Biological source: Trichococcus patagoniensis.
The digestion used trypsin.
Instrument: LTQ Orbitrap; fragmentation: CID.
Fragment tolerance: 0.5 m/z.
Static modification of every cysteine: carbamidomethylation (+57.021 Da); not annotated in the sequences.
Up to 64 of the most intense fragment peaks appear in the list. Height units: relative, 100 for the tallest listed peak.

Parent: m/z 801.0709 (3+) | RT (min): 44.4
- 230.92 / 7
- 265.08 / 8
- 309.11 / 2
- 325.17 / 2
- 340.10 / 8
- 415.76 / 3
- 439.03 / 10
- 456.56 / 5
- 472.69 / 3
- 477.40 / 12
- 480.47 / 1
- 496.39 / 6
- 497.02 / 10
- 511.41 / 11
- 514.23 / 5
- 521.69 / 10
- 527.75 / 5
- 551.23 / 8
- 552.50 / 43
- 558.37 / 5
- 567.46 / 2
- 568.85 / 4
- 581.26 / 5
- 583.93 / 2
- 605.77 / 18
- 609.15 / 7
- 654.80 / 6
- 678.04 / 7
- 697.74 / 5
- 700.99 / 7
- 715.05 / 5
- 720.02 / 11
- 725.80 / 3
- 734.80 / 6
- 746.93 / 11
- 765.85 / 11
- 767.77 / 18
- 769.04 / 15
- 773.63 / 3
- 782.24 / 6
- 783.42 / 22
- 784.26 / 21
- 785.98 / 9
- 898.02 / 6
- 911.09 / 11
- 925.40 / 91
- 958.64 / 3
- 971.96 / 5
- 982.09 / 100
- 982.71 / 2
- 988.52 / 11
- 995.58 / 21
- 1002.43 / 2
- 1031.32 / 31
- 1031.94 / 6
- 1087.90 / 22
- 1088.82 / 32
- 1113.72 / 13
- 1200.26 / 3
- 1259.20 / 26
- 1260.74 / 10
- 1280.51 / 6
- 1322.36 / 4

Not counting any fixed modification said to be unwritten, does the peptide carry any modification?
No modifications to list.

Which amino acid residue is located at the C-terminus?
That is arginine (R).

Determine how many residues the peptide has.
21 residues long.

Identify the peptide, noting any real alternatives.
{"ILLVIGPCSAHDEEAVMEYVR": "99%"}

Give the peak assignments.
925.40 y16^2+ | 982.09 y17^2+ +I | 1031.32 y18^2+ +V | 1087.90 y19^2+ +L | 725.80 y19^3+ | 340.10 b3 +ILL | 552.50 b5 +VI | 477.40 b9^2+ | 767.77 b14^2+